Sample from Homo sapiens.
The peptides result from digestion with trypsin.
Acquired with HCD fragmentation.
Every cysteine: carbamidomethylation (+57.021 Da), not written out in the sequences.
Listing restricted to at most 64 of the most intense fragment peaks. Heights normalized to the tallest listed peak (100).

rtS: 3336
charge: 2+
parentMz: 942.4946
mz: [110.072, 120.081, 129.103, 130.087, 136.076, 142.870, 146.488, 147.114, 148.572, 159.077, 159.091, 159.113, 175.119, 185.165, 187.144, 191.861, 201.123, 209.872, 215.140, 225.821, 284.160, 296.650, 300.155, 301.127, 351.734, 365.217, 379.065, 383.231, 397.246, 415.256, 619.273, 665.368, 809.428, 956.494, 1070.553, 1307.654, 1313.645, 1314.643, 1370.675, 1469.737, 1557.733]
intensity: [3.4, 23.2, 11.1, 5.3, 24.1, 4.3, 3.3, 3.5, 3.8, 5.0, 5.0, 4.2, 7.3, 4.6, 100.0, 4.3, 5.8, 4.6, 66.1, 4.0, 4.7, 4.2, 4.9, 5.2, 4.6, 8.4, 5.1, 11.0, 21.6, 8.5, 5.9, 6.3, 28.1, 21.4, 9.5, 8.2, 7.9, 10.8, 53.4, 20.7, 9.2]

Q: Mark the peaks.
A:
m/z 147.114: y1 +K
m/z 665.368: y5
m/z 809.428: y7 +GS
m/z 956.494: y8 +F
m/z 1070.553: y9 +N
m/z 1313.645: y11 +GW
m/z 1370.675: y12 +G
m/z 1469.737: y13 +V
m/z 215.140: b2 +TL
m/z 415.256: b4 +LS
m/z 129.103: y1-H2O
m/z 130.087: y1-NH3
m/z 397.246: b4-H2O
m/z 187.144: a2
m/z 201.123: int LS
m/z 120.081: F immonium
m/z 159.091: W immonium
m/z 1314.643: y11+i

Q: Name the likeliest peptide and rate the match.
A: TLLSVGGWNFGSQRFSK
Confidence in the match: high

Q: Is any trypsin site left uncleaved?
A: Missed sites: 1, after R14.

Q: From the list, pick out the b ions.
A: b2 and b4.

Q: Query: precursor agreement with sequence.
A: The deviation from the calculated m/z of 942.4918 is +3.0 ppm.

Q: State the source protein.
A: Chitinase-3-like protein 1 (CHI3L1, P36222), residues 92 to 108.